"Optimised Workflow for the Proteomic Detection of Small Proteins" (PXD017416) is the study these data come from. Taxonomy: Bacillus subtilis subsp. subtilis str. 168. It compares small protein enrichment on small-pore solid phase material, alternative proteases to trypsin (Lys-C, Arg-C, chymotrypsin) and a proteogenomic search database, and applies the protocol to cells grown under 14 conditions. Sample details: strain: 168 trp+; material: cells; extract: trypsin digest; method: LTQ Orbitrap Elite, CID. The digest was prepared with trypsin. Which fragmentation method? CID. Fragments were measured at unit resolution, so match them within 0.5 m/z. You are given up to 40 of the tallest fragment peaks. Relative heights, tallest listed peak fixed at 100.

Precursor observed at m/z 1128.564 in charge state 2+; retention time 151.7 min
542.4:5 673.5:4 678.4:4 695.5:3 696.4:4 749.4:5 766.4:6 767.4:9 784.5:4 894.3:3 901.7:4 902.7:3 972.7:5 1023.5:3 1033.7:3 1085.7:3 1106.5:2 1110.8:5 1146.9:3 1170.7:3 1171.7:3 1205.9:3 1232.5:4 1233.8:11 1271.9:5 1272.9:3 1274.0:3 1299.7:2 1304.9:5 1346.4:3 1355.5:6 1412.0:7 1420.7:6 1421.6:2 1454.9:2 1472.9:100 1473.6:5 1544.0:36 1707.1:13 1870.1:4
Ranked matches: {"GNGSAYYAPAASLTEMVEAILK": "highly likely"}
Modifications: none
Chemical formula: C100H158N24O33S
Share of listed intensity explained: 69%
Bonds covered: 8 of 21
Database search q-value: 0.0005
Protein: Malate dehydrogenase (mdh, P49814)
Termini: one end was not made by the enzyme
Stretches of unproven order: G1-A5, P9-A10, T14-K22
Fragment assignments: 695.5 = b7-H2O, 696.4 = b7-NH3, 766.4 = b8-H2O, 767.4 = b8-NH3, 784.5 = b8, 1023.5 = b11, 1033.7 = y9, 1110.8 = b12, 1146.9 = y10, 1233.8 = y11, 1304.9 = y12, 1454.9 = y14-H2O, 1472.9 = y14, 1544.0 = y15, 1707.1 = y16, 1870.1 = y17